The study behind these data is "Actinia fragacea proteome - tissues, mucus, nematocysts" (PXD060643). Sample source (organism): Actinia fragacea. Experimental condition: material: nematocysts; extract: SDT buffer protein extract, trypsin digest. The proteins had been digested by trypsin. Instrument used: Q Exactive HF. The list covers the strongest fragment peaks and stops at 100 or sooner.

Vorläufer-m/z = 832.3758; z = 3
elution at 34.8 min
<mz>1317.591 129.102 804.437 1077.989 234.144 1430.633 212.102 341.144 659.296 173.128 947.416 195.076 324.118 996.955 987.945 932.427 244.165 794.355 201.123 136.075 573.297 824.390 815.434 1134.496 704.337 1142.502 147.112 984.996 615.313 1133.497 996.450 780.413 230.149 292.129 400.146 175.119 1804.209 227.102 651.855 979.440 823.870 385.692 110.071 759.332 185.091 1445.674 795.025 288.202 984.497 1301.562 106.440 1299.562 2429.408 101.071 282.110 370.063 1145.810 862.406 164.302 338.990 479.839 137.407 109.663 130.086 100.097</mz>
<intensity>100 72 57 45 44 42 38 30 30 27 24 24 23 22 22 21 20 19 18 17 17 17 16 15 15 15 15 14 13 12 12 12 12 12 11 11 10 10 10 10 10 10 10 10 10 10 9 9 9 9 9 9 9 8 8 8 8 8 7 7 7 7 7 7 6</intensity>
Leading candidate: NPEYQSETTKPSWNEMTNNPK 99%
Modified residues: none | Theoretical neutral mass: 2494.1071 Da | Precursor mass error: -0.6 ppm | Explained intensity: 60% | Bond coverage: 14 of 20 | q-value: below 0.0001 | Protein: Uncharacterized protein LOC116292780 (LOC116292780, A0A6P8HTI2) | Residues whose order the peaks leave open: S6-E7, P11-S12, N14-E15, T17-N19
Peak annotations: y11+ at 1317.591, y1-H2O+ at 129.102, y18++ at 1077.989, b2+ at 212.102, b3+ at 341.144, y11++ at 659.296, y8+ at 947.416, b2-NH3+ at 195.076, b3-NH3+ at 324.118, y17++ isotope at 996.955, y17-NH3++ at 987.945, y16++ at 932.427, y2+ at 244.165, y20+++ at 794.355, imm. Y at 136.075, y5+ at 573.297, y14++ at 824.390, y9+ isotope at 1134.496, y6+ at 704.337, y19++ at 1142.502, y1+ at 147.112, y9+ at 1133.497, y17++ at 996.450, int(TK) at 230.149, int(YQ) at 292.129, int(PE) at 227.102, int(PS) at 185.091, y12+ at 1445.674, y11-H2O+ at 1299.562, imm. Q at 101.071, y1-NH3+ at 130.086